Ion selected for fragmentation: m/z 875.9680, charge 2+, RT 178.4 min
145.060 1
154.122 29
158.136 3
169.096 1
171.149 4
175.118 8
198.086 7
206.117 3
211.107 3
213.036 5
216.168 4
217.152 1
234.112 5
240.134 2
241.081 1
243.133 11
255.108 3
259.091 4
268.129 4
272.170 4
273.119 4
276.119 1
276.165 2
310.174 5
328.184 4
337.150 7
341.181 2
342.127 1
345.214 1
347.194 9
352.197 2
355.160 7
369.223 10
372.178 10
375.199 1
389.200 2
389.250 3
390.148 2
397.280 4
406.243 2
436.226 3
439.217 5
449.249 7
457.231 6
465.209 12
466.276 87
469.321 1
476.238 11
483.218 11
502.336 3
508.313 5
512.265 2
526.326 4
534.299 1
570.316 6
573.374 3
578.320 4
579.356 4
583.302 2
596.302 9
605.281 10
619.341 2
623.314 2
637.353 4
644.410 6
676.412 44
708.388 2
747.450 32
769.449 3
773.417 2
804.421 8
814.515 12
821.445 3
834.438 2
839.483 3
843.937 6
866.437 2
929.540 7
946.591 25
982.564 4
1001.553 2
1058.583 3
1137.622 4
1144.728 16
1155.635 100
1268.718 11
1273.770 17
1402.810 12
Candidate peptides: {"[-17.0265]-QVGSQLPEDGIAALLTR": "99%"}
Modified residues: cyclisation to pyroglutamate on the N-terminus; Calculated mass: 1749.9261 Da; Precursor mass error: -2.7 ppm; Share of listed intensity explained: 32%; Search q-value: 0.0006; Neutral mass: 1749.921 Da; Residues whose order the peaks leave open: Q1-V2, G10-I11
Ions assigned:
175.118	y1
211.107	b2
240.134	a3
255.108	internal GSQ-H2O
268.129	b3
273.119	internal GSQ
276.165	y2
337.150	b4-H2O
342.127	internal PED
355.160	b4
389.250	y3
465.209	b5-H2O
483.218	b5
502.336	y4
573.374	y5
578.320	y11²⁺
596.302	b6
644.410	y6
814.515	y8
929.540	y9
1058.583	y10
1137.622	y11-H2O
1155.635	y11
1268.718	y12

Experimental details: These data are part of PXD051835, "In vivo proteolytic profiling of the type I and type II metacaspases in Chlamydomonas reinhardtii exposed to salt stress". The biological material was derived from Chlamydomonas reinhardtii. Protease used: trypsin. Source instrument: Q Exactive HF.